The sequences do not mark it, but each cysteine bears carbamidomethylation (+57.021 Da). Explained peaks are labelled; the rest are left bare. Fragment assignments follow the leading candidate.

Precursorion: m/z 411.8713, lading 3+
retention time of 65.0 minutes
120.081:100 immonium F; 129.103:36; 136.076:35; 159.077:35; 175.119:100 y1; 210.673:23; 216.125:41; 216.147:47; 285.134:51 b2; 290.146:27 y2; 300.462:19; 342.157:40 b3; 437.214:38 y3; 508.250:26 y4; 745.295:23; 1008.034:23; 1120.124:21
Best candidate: FHGLGVDAFDR
Certainty: 0.99
Monoisotopic mass: 1232.5938 Da | Share of listed intensity explained: 56% | Protein: UDP-4-amino-4-deoxy-L-arabinose--oxoglutarate aminotransferase (arnB, B4ETL5) | Location: 208-218 | Species: Proteus mirabilis | Neutral mass: 1232.592 Da | Order taken from the database: F1-H2, L4-D7

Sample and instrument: Species in the dataset: Candida albicans and Proteus mirabilis HI4320. Recorded for this sample: strain: HI4320; medium: KBM cell culture medium; treatment: none (unconditioned medium); time: 5 h. The digestion used trypsin. Which instrument? Q Exactive HF.